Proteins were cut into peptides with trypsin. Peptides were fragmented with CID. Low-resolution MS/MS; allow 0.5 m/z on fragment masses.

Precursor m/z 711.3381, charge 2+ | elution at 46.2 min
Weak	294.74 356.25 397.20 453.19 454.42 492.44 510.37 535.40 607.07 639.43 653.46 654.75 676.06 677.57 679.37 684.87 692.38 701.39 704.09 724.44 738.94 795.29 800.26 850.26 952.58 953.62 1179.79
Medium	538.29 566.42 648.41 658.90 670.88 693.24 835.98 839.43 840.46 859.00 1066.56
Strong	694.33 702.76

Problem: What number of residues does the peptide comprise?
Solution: Peptide length = 12 residues.

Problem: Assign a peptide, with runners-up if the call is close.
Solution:
1. QNLNIDSVSEM[Oxidation]R: secure, 99%

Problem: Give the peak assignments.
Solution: 356.25 [b(3)] | 538.29 [y(4)] | 566.42 [b(5)-17] | 702.76 [precursor-18(2+)] | 724.44 [y(6)] | 839.43 [y(7)] | 840.46 [y(7) iso1] | 952.58 [y(8)] | 953.62 [y(8) iso1] | 1066.56 [y(9)] | 1179.79 [y(10)]